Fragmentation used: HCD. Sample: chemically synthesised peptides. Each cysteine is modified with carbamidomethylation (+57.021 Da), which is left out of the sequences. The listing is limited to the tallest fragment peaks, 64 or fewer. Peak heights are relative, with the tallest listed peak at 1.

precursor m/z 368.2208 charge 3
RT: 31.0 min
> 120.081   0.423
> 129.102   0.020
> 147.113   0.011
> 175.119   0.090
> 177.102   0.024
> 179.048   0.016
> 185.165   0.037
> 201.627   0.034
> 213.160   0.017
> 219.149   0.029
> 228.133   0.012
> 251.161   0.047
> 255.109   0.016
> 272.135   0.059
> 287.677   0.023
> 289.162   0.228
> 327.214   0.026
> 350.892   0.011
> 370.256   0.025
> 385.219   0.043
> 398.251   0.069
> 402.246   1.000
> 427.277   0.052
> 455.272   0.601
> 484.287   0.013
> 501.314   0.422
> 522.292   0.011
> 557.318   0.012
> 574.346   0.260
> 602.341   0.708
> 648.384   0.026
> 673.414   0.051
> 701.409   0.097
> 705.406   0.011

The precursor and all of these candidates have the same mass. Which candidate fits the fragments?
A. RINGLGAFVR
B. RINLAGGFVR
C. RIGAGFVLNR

RIGAGFVLNR, choice C.

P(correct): 99%
Assignments:
ion	m/z
y3	402.246
b6	602.341
b5	455.272
imm F	120.081
y4	501.314
a6	574.346
y2	289.162
b7	701.409
y1	175.119
b4	398.251
y2-NH3	272.135
a5	427.277
a7	673.414
y4²⁺	251.161
y3-NH3	385.219
internal-VL-CO	185.165
y3²⁺	201.627
y5	648.384
b3	327.214
a4	370.256
internal-VL	213.160
y4-NH3	484.287
internal-LN	228.133
y6	705.406